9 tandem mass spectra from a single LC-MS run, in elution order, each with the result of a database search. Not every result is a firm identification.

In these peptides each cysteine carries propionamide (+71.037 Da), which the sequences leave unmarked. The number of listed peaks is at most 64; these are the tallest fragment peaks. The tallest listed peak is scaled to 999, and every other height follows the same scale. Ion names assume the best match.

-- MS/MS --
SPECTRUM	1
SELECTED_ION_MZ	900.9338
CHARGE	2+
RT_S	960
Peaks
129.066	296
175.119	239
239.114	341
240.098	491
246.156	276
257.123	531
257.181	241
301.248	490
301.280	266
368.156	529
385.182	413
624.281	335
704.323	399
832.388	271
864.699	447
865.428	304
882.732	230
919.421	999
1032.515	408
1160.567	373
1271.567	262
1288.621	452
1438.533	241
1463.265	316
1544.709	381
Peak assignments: {"175.119": "y1", "239.114": "b2-H2O", "240.098": "b2-NH3", "246.156": "y2", "257.123": "b2", "368.156": "b3-NH3", "385.182": "b3", "624.281": "b5-NH3", "704.323": "y6", "832.388": "y7", "865.428": "b7-NH3", "919.421": "y8", "1032.515": "y9", "1160.567": "y10", "1288.621": "y11"}
Proposed peptide: QQQQQQLSQNENTAR
How sure: 99%
Close rivals: none in contention

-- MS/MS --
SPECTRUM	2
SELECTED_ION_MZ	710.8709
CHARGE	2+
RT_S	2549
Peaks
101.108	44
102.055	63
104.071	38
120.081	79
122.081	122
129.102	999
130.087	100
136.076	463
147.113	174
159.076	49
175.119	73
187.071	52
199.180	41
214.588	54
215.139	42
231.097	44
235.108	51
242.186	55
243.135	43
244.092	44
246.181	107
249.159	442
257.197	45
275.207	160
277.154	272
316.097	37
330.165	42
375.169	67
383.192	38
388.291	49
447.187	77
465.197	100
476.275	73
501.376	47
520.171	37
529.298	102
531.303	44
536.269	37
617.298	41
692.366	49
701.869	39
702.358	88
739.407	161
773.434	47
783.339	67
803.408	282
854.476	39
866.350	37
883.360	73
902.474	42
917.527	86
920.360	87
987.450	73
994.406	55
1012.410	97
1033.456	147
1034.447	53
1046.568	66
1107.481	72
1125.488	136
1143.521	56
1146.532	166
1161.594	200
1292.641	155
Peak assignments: {"101.108": "a1", "102.055": "immonium E", "129.102": "y1-H2O", "130.087": "y1-NH3", "147.113": "y1", "257.197": "y2-H2O", "275.207": "y2", "375.169": "b3", "388.291": "y3", "501.376": "y4", "701.869": "parent-H2O^2", "702.358": "parent-NH3^2", "917.527": "y8", "920.360": "b8", "1033.456": "b9", "1046.568": "y9", "1146.532": "b10", "1161.594": "y10", "1292.641": "y11"}
Proposed peptide: KMDESAEELLKK
How sure: 99%
Close rivals: none in contention

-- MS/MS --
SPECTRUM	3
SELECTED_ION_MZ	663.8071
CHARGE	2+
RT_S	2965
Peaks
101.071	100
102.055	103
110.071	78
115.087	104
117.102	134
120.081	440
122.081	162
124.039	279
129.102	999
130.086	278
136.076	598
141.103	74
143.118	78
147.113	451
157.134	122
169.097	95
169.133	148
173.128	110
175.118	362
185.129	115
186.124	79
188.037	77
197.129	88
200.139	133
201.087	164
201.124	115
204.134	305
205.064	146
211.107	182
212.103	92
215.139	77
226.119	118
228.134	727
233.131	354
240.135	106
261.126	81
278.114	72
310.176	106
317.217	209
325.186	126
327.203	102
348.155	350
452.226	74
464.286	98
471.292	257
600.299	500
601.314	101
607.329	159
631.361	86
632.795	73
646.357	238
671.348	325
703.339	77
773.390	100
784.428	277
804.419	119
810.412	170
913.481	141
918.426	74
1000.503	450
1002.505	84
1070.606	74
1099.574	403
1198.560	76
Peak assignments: {"101.071": "immonium Q", "102.055": "immonium E", "120.081": "immonium F", "129.102": "y1-H2O", "130.086": "y1-NH3", "147.113": "y1", "197.129": "b2-CH4SO", "233.131": "a2", "261.126": "b2", "348.155": "a3", "471.292": "y4", "804.419": "y7"}
Proposed peptide: M(ox)IDM(ox)GFEPQVK
How sure: 45%
Close rivals: none in contention

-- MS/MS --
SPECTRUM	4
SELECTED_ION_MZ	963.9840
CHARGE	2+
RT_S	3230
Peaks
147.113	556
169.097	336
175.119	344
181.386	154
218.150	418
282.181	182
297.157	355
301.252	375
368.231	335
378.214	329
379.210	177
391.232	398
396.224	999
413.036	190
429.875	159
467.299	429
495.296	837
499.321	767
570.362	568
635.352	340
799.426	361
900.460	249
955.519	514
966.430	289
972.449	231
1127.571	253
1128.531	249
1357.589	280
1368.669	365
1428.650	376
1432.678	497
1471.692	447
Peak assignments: {"147.113": "y1", "169.097": "internal AP", "218.150": "y2", "282.181": "internal PAL", "297.157": "b3", "368.231": "a4", "378.214": "b4-H2O", "396.224": "b4", "467.299": "a5", "495.296": "b5", "499.321": "y5", "570.362": "y6", "635.352": "b7-CH4SO", "799.426": "y8", "955.519": "y10", "972.449": "b10", "1127.571": "y12", "1128.531": "b12", "1357.589": "b14", "1368.669": "y15-CH4SO", "1428.650": "b15", "1432.678": "y15"}
Proposed peptide: (pyro)-QGKVVGM(ox)TGDGVNDAPALAK
How sure: 99%
Close rivals: none in contention

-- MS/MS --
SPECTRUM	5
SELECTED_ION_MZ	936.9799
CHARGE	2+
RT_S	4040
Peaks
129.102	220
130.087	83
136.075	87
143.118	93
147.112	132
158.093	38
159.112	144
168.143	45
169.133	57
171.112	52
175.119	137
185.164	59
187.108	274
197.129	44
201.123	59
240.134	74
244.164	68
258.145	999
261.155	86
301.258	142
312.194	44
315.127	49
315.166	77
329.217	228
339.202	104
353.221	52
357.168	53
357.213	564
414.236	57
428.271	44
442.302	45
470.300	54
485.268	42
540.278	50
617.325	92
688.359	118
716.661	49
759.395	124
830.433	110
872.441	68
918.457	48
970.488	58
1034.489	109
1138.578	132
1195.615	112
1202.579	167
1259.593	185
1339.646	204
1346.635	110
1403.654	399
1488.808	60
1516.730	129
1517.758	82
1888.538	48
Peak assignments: {"129.102": "y1-H2O", "130.087": "y1-NH3", "143.118": "internal VA-CO", "147.112": "y1", "159.112": "a2", "171.112": "internal VA", "187.108": "b2", "240.134": "b3-H2O", "258.145": "b3", "261.155": "y2", "315.127": "internal ADQ", "315.166": "internal IGSG", "329.217": "a4", "339.202": "b4-H2O", "357.213": "b4", "442.302": "a5", "470.300": "b5", "485.268": "y4-NH3", "617.325": "y5", "688.359": "y6", "759.395": "y7", "830.433": "y8", "970.488": "y10-CH4SO", "1034.489": "y10", "1138.578": "y12-CH4SO", "1202.579": "y12", "1259.593": "y13", "1346.635": "y14", "1403.654": "y15", "1516.730": "y16"}
Proposed peptide: SVAVIGSGPAGM(ox)AAADQLNK
How sure: 99%
Close rivals: none in contention

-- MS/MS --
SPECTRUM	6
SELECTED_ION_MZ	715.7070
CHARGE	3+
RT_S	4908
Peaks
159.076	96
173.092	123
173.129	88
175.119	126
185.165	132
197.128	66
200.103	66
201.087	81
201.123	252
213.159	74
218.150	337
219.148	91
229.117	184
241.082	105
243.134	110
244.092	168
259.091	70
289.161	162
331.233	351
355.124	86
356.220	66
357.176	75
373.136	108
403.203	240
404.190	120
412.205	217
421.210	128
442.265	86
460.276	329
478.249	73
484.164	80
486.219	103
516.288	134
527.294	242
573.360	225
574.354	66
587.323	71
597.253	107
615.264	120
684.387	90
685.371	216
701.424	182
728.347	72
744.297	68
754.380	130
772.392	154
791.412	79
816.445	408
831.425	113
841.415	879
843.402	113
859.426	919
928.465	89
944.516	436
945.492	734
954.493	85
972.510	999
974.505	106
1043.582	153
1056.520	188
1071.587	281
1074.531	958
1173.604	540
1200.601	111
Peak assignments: {"159.076": "internal TG", "185.165": "internal LV-CO", "201.123": "y2-NH3", "213.159": "internal LV", "218.150": "y2", "229.117": "internal VE", "241.082": "internal EE-H2O", "243.134": "internal LE", "244.092": "internal DQ", "259.091": "internal EE", "331.233": "y3", "355.124": "internal EDQ-H2O", "356.220": "internal LEL", "357.176": "internal DQL", "373.136": "internal EDQ", "421.210": "b9-H2O^2", "442.265": "y4-H2O", "460.276": "y4", "478.249": "b10-NH3^2", "486.219": "internal EDQL", "527.294": "b5", "573.360": "y5", "684.387": "y6-NH3", "701.424": "y6", "754.380": "b8-H2O", "772.392": "b8", "816.445": "y7", "841.415": "b9-H2O", "859.426": "b9", "928.465": "y8-NH3", "944.516": "a10", "945.492": "y8", "954.493": "b10-H2O", "972.510": "b10", "1043.582": "a11", "1056.520": "y9-H2O", "1071.587": "b11", "1074.531": "y9", "1173.604": "y10"}
Proposed peptide: ARGLETGSSLVEEDQLELAK
How sure: 99%
Close rivals: none in contention

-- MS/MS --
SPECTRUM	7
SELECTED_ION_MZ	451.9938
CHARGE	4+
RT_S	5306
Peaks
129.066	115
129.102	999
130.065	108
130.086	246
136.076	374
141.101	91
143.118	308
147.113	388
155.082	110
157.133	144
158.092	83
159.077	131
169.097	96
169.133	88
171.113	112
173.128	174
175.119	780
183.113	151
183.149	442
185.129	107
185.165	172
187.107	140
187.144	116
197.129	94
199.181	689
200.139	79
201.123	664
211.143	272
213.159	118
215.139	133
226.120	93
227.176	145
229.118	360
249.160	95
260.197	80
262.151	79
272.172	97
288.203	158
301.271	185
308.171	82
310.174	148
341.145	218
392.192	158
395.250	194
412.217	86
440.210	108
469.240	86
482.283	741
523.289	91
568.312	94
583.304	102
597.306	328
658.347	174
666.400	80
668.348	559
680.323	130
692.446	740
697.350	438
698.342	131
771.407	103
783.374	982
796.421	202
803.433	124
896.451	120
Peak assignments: {"158.092": "y1-NH3", "175.119": "y1", "201.123": "a2", "229.118": "b2", "288.203": "y2", "308.171": "internal GHI", "341.145": "internal PEN", "392.192": "y7^2", "440.210": "internal PENV", "469.240": "internal KPEN", "482.283": "y4", "583.304": "b5", "597.306": "y5", "668.348": "y6", "680.323": "b6-NH3", "697.350": "b6", "783.374": "y7", "796.421": "b7", "896.451": "y8"}
Proposed peptide: DLKPENVLIDADGHIR
How sure: 99%
Close rivals: none in contention

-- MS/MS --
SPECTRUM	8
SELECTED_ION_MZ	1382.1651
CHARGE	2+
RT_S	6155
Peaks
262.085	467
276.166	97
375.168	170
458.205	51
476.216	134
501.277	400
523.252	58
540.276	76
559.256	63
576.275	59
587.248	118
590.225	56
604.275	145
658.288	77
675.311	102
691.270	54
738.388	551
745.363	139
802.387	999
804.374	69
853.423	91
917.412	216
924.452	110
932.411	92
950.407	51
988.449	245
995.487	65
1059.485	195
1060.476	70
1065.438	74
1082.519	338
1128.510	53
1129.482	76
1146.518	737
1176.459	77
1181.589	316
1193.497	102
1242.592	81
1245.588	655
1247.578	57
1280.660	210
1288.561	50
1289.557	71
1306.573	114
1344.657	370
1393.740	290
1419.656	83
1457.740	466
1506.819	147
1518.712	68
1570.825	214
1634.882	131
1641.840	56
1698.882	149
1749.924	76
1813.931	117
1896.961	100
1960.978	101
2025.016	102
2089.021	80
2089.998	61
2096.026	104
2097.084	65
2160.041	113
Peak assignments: {"262.085": "b2", "276.166": "y2", "375.168": "b3", "458.205": "b4-H2O", "476.216": "b4", "501.277": "y4", "540.276": "b6-CH4SO", "587.248": "b6-NH3", "604.275": "b6", "658.288": "b7-NH3", "675.311": "b7", "738.388": "y7-CH4SO", "745.363": "y6", "802.387": "y7", "917.412": "y8", "2096.026": "y21-CH4SO", "2160.041": "y21"}
Proposed peptide: NM(ox)ITGAAQMDGGILVVSATDGPM(ox)PQTR
How sure: 65%
Close rivals: NM(ox)ITGAAQM(ox)DGGILVVSATDGPMPQTR - 25%

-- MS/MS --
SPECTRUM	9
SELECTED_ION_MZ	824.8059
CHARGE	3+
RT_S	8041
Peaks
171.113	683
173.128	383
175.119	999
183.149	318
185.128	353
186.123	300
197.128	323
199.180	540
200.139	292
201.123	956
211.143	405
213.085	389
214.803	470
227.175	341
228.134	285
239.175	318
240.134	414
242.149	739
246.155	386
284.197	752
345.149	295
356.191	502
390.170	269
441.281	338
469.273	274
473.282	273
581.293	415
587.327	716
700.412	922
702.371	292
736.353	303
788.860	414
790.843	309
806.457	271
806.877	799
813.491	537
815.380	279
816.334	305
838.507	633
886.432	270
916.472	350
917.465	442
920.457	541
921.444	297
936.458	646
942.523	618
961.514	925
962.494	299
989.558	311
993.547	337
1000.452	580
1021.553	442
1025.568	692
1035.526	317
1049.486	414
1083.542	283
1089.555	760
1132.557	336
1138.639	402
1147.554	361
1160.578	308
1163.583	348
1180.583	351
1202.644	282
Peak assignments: {"171.113": "b2", "175.119": "y1", "228.134": "internal AGV", "246.155": "y2", "284.197": "b3", "390.170": "internal IM(ox)E", "473.282": "y4", "587.327": "y5", "700.412": "y6", "813.491": "y7", "942.523": "y8", "1025.568": "y9-CH4SO", "1089.555": "y9", "1202.644": "y10"}
Proposed peptide: IGLFGGAGVGKTVLIM(ox)ELINNIAR
How sure: 90%
Close rivals: none in contention

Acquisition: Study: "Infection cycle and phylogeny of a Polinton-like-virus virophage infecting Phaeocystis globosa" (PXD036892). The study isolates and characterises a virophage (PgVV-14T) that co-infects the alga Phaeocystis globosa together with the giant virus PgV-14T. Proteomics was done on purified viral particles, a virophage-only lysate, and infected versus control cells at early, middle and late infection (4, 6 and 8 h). The sample: method: Q Exactive HF. Proteolysis: trypsin. The experiment used HCD for fragmentation.